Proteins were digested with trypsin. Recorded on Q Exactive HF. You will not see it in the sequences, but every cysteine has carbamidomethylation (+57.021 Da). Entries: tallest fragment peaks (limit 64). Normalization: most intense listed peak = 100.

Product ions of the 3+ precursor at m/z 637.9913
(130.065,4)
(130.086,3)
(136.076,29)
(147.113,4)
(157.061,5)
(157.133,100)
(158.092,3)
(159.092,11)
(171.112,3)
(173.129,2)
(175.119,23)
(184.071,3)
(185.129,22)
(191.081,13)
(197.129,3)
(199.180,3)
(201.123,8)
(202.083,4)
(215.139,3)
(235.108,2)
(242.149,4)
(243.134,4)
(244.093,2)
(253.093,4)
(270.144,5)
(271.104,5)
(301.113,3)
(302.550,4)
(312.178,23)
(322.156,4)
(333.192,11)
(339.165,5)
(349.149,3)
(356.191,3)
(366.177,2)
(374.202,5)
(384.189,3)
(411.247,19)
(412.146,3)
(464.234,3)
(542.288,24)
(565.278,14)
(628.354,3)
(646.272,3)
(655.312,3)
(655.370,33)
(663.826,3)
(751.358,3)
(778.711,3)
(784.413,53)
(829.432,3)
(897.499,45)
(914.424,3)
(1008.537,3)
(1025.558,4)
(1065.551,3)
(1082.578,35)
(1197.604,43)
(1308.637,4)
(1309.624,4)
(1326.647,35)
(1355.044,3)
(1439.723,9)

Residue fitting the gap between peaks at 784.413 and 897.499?
That is a gap of 113.086, so it matches leucine or isoleucine (L/I) (residue mass 113.084).

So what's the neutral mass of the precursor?
First m/z − 1.00728, then × 3: 1910.952 Da.

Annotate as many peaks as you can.
a2+ at 157.133 | y1-NH3+ at 158.092 | IG internal at 171.112 | SL-CO internal at 173.129 | y1+ at 175.119 | GGS-H2O internal at 184.071 | b2+ at 185.129 | SL internal at 201.123 | GGS internal at 202.083 | LE-CO internal at 215.139 | b3+ at 242.149 | LE internal at 243.134 | DGQ internal at 301.113 | y2+ at 312.178 | y3+ at 411.247 | y4+ at 542.288 | y11-NH3++ at 655.312 | y5+ at 655.370 | y11++ at 663.826 | y6+ at 784.413 | y7+ at 897.499 | y8-NH3+ at 1008.537 | y8+ at 1025.558 | y9-NH3+ at 1065.551 | y9+ at 1082.578 | y10+ at 1197.604 | y11-H2O+ at 1308.637 | y11-NH3+ at 1309.624 | y11+ at 1326.647 | y12+ at 1439.723

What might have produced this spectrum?
AIGGSSLEDGQIELMVHR (confidence 0.99)

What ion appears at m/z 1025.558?
The signal at m/z 1025.558 corresponds to y8+, namely the last 8 residues (QIELMVHR), charge 1+.